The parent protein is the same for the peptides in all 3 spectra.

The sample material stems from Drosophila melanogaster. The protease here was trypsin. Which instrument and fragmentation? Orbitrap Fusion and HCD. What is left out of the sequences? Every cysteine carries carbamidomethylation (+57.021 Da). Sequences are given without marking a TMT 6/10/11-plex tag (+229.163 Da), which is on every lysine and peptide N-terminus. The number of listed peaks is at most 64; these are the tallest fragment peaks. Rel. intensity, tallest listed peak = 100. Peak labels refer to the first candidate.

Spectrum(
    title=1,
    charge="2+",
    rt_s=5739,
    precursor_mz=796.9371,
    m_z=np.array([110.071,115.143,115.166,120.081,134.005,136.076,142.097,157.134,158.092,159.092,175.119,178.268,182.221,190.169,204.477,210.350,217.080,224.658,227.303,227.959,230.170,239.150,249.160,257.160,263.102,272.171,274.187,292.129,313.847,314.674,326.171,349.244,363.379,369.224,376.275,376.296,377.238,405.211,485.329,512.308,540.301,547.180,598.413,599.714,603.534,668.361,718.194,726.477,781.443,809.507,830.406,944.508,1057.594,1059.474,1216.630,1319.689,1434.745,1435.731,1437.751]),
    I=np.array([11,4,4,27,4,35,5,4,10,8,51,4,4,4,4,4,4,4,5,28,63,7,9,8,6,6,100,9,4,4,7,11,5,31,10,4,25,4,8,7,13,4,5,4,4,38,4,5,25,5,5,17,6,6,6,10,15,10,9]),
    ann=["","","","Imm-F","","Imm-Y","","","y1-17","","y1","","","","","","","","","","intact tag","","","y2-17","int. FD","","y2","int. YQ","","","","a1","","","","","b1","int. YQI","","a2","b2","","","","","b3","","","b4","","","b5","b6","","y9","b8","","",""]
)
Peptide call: FYQIYLFDVR (99%)

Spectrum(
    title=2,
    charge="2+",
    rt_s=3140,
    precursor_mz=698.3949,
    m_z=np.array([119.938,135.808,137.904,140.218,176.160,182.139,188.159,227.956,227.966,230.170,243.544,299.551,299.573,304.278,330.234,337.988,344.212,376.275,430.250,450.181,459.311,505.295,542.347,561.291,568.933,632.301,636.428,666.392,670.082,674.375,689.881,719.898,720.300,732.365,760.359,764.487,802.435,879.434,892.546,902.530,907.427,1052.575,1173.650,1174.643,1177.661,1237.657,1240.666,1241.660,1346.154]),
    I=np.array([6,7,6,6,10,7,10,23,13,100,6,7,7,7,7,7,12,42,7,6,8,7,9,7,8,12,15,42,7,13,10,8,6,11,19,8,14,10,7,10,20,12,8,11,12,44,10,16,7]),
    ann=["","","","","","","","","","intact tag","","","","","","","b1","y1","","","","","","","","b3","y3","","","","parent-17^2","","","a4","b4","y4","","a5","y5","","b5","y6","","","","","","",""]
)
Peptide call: NCQQFIK (99%)

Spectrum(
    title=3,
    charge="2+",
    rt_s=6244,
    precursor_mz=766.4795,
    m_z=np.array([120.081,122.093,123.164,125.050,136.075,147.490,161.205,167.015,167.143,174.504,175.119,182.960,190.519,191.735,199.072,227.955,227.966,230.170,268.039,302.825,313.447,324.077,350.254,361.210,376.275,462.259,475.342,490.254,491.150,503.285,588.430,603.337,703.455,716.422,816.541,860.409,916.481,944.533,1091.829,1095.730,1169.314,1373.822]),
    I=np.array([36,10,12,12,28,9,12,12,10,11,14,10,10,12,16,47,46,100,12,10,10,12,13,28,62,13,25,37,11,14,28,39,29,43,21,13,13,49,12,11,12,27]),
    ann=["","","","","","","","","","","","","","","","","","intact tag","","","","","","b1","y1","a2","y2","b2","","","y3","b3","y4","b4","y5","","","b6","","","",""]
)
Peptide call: MELLIDLVK (99%)

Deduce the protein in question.
Enhancer of mRNA-decapping protein 4 homolog (Ge-1, Q9VKK1).

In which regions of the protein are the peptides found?
FYQIYLFDVR (337-346), MELLIDLVK (898-906), NCQQFIK (1322-1328).

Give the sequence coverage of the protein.
26 of the 1354 residues, or 2%.